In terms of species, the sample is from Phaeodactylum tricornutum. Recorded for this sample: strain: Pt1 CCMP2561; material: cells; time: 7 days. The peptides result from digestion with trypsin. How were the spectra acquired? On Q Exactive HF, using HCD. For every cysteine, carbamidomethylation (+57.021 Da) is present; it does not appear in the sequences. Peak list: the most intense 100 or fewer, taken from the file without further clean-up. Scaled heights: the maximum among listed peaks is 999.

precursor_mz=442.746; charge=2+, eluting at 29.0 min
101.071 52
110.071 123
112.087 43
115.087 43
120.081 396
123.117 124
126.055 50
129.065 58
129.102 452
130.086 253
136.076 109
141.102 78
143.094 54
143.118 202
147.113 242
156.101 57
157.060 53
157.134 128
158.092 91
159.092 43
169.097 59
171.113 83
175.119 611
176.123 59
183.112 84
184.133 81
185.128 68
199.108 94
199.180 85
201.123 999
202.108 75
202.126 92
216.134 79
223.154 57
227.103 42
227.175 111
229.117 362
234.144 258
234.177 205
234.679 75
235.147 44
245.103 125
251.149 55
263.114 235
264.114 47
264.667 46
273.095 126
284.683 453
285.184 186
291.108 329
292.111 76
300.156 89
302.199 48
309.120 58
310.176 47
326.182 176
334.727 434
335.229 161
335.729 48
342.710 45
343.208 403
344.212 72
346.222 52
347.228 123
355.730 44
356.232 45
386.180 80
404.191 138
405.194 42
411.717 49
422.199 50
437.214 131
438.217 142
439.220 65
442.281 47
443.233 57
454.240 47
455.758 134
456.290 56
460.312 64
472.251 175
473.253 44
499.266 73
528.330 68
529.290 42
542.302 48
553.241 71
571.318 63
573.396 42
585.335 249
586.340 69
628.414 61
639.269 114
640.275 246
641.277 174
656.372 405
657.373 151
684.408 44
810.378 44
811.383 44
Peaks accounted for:
175.119 → y1 +R
343.208 → y3 +PA
472.251 → y4 +E
585.335 → y5 +L
656.372 → y6 +A
229.117 → b2 +DL
300.156 → b3 +A
158.092 → y1-NH3
326.182 → y3-NH3
454.240 → y4-H2O
201.123 → a2
112.087 → Imm-R-NH3
176.123 → y1 M+1
202.126 → a2 M+1
344.212 → y3 M+1
473.253 → y4 M+1
586.340 → y5 M+1
657.373 → y6 M+1
Proposed peptide: DLALEPAR
Confidence in the match: good
Competing matches: none found
Elemental formula: C38H65N11O13 | Bonds covered: 5 of 7 | Observed mass: 883.477 Da | Order not fixed by the main ion series: D1-L2, P6-A7